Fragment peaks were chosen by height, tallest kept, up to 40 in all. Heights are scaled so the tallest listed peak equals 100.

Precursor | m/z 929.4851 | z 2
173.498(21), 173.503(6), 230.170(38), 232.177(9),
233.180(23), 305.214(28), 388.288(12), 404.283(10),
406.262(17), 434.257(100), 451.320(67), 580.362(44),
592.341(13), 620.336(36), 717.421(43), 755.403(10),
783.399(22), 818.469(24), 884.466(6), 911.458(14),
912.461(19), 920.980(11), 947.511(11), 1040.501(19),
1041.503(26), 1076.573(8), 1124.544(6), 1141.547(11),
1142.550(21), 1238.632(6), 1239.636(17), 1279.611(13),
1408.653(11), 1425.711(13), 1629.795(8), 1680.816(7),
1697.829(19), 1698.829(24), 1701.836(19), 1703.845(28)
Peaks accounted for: y1+ +K[TMTpro] = 451.320; y2+ +E = 580.362; y3+ +H = 717.421; y4+ +T = 818.469; y5+ +E = 947.511; y7+ +YQ = 1238.632; b1+ +[TMTpro]-E = 434.257; b2+ +W = 620.336; b3+ +Y = 783.399; b4+ +Q = 911.458; b5+ +E = 1040.501; b6+ +T = 1141.547; a1+ = 406.262; a2+ = 592.341; a3+ = 755.403; whole tag = 305.214
Possible identities: {"[TMTpro]-EWYQETHEK[TMTpro]": "firm"}
Modified residues: a TMTpro tag on the N-terminus and a TMTpro tag on K9
Calculated mass: 1856.9554 Da
Matched intensity: 55%
Bonds covered: 8 of 8
Protein: Microtubule-associated protein 1B (Map1b, P15205)
Location: 2424-2432
Species: Rattus norvegicus
Order not shown by the fragments: none

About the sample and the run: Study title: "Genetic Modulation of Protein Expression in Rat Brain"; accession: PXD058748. The sample was prepared from Rattus norvegicus. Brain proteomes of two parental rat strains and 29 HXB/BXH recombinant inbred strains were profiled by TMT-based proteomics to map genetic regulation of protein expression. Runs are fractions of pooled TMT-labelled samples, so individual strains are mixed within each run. Experimental condition: material: whole brain. Digestion of the proteins employed trypsin. MS instrument: Orbitrap Fusion | fragmentation: HCD.